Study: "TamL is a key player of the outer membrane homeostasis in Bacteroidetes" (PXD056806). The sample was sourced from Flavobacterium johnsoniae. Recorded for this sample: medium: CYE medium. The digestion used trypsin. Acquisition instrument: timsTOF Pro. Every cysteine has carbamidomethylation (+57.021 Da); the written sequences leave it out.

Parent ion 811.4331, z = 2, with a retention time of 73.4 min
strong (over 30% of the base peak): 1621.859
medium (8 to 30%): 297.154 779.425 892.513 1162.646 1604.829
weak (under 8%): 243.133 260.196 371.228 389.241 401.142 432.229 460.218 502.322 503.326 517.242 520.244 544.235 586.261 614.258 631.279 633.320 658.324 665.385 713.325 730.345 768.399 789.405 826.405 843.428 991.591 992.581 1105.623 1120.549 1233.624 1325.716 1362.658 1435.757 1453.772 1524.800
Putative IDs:
1) PAQYGNVINYLEIK (prob. 99%)
Formula: C75H116N18O22
Explained intensity: 86%
Bond coverage: 12 of 13
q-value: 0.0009
From protein: Porin (Fjoh_1926, A5FIK3)
Species: Flavobacterium johnsoniae
Precursor neutral mass: 1620.852 Da
Peak assignments:
- internal LE, 243.133
- y2, 260.196
- b3, 297.154
- y3-H2O, 371.228
- y3, 389.241
- b4, 460.218
- y4, 502.322
- b5, 517.242
- b6-NH3, 614.258
- b6, 631.279
- y5, 665.385
- b7-NH3, 713.325
- b7, 730.345
- y6, 779.425
- b8-NH3, 826.405
- b8, 843.428
- y7, 892.513
- y8, 991.591
- y9, 1105.623
- b10, 1120.549
- y10, 1162.646
- b11, 1233.624
- y11, 1325.716
- b12, 1362.658
- y12-H2O, 1435.757
- y12, 1453.772
- y13, 1524.800
- precursor, 1621.859